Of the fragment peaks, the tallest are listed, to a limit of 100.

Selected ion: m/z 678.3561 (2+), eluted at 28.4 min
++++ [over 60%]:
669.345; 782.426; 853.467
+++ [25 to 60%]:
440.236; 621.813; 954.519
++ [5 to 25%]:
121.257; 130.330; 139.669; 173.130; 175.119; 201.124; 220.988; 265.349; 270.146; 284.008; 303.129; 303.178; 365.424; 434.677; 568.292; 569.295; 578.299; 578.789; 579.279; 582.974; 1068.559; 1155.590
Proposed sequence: LSSNTALTQHQR
How sure: high, 99%
PTMs: none | Chemical formula: C55H94N20O20 | Share of listed intensity explained: 82%
Assigned peaks:
m/z 173.130: a2
m/z 175.119: y1
m/z 201.124: b2
m/z 270.146: b3-H2O
m/z 303.129: int SNT
m/z 303.178: y2
m/z 440.236: y3
m/z 568.292: y4
m/z 569.295: y10-H2O 2+
m/z 578.299: y10 2+
m/z 621.813: y11 2+
m/z 669.345: y5
m/z 782.426: y6
m/z 853.467: y7
m/z 954.519: y8
m/z 1068.559: y9
m/z 1155.590: y10

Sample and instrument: Species of origin: Homo sapiens. enzyme=trypsin. The technique used to fragment the peptides was HCD.